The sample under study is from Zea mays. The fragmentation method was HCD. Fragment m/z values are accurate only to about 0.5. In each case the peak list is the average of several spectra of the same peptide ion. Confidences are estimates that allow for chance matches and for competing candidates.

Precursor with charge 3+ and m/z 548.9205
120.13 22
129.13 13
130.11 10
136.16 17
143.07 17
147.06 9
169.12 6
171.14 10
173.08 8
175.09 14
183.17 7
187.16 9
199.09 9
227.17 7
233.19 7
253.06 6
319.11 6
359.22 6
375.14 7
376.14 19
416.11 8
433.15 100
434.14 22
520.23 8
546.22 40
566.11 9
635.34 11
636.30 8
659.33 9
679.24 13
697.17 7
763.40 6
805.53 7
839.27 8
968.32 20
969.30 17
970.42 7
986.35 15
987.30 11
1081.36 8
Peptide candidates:
- EALDHMC(+57.02)ELLGGGSR (very high, 99%)
Mods: carbamidomethylation on C7
Elemental formula: C66H109N21O24S2
Calculated mass: 1643.7396 Da
Matched intensity: 63%
Bonds covered: 8 of 14
Order taken from the database: E1-H5, C7-E8, G13-S14
Interpreted peaks: 433.15 -> y5+ | 546.22 -> y6+ | 434.14 -> y5+ isotope | 968.32 -> b8-H2O+ | 376.14 -> y4+ | 986.35 -> b8+ | 175.09 -> y1+ | 679.24 -> b6-H2O+ | 635.34 -> b11++ | 987.30 -> b8+ isotope | 659.33 -> y7+ | 566.11 -> b5+ | 1081.36 -> b9-H2O+ | 839.27 -> b7-H2O+ | 173.08 -> a2+ | 416.11 -> y5-NH3+ | 697.17 -> b6+ | 183.17 -> b2-H2O+ | 319.11 -> y3+ | 359.22 -> y4-NH3+